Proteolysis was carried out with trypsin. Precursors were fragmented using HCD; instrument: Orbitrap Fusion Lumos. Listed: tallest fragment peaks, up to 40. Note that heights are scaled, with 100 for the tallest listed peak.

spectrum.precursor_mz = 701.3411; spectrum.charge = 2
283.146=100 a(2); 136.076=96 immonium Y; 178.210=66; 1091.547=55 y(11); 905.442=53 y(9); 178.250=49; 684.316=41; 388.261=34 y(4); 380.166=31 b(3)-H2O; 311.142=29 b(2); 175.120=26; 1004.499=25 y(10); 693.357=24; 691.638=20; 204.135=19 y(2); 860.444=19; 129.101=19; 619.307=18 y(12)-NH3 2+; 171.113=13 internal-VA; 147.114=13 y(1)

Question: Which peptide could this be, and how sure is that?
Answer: FYSVGDDMVALGK, 0.99

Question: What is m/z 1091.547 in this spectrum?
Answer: The signal at m/z 1091.547 corresponds to y(11), namely the last 11 residues (SVGDDMVALGK), charge 1+.

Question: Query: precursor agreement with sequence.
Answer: By calculation the m/z is 701.3396, which means an error of +2.2 ppm.

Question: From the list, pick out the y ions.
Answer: y1, y2, y4, y9, y10 and y11.